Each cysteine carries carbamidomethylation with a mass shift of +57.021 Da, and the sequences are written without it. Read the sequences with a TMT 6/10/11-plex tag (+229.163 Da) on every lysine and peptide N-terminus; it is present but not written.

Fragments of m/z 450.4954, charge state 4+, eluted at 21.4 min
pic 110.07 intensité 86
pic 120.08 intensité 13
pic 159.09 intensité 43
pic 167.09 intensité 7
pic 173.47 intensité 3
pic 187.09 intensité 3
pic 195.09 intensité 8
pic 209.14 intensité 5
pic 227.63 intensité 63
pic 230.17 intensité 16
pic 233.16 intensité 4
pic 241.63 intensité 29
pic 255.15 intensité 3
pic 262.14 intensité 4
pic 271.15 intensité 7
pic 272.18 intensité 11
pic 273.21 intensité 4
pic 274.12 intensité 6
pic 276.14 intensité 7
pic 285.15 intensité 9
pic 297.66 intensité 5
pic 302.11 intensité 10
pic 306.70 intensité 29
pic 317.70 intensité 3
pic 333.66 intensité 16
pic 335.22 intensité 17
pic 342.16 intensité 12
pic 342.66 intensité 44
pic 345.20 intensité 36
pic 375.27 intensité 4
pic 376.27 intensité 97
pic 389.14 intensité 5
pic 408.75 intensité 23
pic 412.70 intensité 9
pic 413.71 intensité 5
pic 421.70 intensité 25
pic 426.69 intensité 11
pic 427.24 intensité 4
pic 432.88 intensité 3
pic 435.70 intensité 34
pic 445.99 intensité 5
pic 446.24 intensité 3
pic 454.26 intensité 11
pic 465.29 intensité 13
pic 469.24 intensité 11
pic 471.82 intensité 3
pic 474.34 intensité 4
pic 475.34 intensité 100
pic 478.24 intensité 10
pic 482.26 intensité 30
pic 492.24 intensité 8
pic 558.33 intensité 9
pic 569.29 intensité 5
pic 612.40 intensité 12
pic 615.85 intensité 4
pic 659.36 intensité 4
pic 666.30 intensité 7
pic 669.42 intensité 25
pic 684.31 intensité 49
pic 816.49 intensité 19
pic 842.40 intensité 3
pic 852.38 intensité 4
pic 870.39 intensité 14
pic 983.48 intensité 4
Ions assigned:
* 110.07 = imm. H
* 120.08 = imm. F
* 159.09 = imm. W
* 167.09 = int. GH-CO
* 195.09 = int. GH
* 230.17 = whole tag
* 241.63 = b(2)²⁺
* 274.12 = int. DW-CO
* 276.14 = b(3)-H2O²⁺
* 285.15 = b(3)²⁺
* 302.11 = int. DW
* 306.70 = y(3)²⁺
* 333.66 = b(4)-H2O²⁺
* 335.22 = y(4)²⁺
* 342.16 = int. FGH
* 342.66 = b(4)²⁺
* 345.20 = b(1)
* 376.27 = y(1)
* 389.14 = int. SDW
* 408.75 = y(5)²⁺
* 426.69 = b(5)-H2O²⁺
* 435.70 = b(5)²⁺
* 445.99 = prec-H2O⁴⁺
* 446.24 = prec-NH3⁴⁺
* 454.26 = a(2)
* 465.29 = y(6)²⁺
* 475.34 = y(2)
* 482.26 = b(2)
* 492.24 = b(6)²⁺
* 558.33 = y(7)²⁺
* 569.29 = b(3)
* 612.40 = y(3)
* 615.85 = y(8)²⁺
* 659.36 = y(9)²⁺
* 666.30 = b(4)-H2O
* 669.42 = y(4)
* 684.31 = b(4)
* 816.49 = y(5)
* 842.40 = a(5)
* 852.38 = b(5)-H2O
* 870.39 = b(5)
* 983.48 = b(6)
Best hit: DHSDWIFGHVK
Conf.: secure, 99%
Not ruled out: none found
Theoretical neutral mass: 1797.9568 Da
Mass error: -2.4 ppm
Intensity explained: 82%
Backbone bonds with an ion: 10 of 10
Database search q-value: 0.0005
Protein's organism: Chaetomium thermophilum
Measured neutral mass: 1797.952 Da

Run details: Species of origin: Thermochaetoides thermophila. Conditions of this sample: strain: CGMCC 3.17990; material: mycelium; medium: CCM medium; time: 3 days growth; temperature: 30, 50 and 55 °C mixed in one TMT set; fraction: 5. The digestion used trypsin. Spectra were acquired by HCD fragmentation; the instrument was Q Exactive Plus.